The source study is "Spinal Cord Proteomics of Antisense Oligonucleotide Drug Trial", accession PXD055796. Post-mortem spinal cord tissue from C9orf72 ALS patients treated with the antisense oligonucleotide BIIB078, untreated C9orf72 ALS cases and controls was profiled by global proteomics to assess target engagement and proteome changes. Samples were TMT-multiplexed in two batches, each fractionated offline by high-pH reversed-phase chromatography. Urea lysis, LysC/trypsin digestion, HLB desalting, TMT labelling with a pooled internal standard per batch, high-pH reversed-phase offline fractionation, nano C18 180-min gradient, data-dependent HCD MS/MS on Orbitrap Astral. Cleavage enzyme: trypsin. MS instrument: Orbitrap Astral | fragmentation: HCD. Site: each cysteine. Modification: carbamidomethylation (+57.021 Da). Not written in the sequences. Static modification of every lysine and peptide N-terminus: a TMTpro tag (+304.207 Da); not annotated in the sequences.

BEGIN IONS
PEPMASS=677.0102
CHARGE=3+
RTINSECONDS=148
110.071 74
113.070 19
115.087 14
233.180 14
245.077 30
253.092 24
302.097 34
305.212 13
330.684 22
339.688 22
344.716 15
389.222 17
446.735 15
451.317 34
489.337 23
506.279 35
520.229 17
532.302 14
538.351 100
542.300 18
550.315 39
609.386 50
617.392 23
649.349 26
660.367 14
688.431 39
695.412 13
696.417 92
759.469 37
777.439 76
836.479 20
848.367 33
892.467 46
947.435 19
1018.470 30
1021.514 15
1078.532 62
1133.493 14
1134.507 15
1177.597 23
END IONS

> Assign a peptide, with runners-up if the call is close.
{"AIQAAHDAVAQEGQCR": "99%"}

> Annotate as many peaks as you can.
{"y4": 520.229, "y7": 848.367, "y8": 947.435, "y9": 1018.470, "y10": 1133.493, "b2": 489.337, "b3": 617.392, "b4": 688.431, "b5": 759.469, "b7++": 506.279, "H immonium": 110.071, "tag ion": 305.212}